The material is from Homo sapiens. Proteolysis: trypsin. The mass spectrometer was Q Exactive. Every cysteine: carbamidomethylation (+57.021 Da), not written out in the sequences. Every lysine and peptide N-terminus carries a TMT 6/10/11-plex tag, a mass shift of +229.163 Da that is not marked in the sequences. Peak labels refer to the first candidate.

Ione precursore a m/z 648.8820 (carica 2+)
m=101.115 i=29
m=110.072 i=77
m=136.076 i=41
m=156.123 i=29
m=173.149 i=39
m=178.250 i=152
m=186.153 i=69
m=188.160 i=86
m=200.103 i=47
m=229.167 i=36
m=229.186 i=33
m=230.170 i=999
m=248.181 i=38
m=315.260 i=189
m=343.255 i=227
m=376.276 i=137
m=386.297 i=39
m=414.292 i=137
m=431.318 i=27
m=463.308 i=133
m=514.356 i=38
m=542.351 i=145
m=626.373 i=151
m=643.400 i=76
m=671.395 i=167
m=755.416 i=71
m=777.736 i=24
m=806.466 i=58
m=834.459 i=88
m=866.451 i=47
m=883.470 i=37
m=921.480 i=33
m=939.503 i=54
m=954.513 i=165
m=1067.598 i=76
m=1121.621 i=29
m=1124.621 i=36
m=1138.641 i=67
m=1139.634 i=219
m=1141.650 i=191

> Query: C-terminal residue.
Residue: lysine (K).

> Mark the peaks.
  376.276 y1 +K
  463.308 y2 +S
  626.373 y3 +Y
  755.416 y4 +E
  883.470 y5 +Q
  954.513 y6 +A
  343.255 b1 +L
  414.292 b2 +A
  542.351 b3 +Q
  671.395 b4 +E
  834.459 b5 +Y
  866.451 y5-NH3
  315.260 a1
  386.297 a2
  514.356 a3
  643.400 a4
  806.466 a5
  200.103 internal-AQ
  136.076 immonium Y
  230.170 intact tag

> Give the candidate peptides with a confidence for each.
LAQEYSK (0.99)

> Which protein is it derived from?
Protein phosphatase 1 regulatory subunit 21 (PPP1R21, Q6ZMI0), residues 13 to 19.

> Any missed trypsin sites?
No, none.